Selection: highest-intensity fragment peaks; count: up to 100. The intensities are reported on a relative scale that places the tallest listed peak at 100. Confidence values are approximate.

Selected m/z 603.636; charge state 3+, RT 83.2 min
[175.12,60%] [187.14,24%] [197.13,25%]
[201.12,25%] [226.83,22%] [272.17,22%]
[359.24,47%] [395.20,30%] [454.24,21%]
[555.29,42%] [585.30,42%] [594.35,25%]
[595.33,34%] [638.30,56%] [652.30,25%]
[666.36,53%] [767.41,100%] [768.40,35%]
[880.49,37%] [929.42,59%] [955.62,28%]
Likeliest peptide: SGHIQDYQITASSVFR (prob. 0.90)
Modified residues: none
Calculated mass: 1807.8853 Da
Explained intensity: 53%
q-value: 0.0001
Species: Mus musculus
Observed mass: 1807.886 Da
Residues the ladder does not order: S1-I4, Q5-D6, Y7-Q8, S12-F15
Explained peaks: y(1) 175.12 | b(4) 395.20 | y(5) 595.33 | b(6) 638.30 | y(6) 666.36 | y(7) 767.41 | y(8) 880.49 | b(8) 929.42

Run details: Sample origin: Mus musculus. Digestion of the proteins employed trypsin. Data were collected with HCD fragmentation on Orbitrap Exploris 480.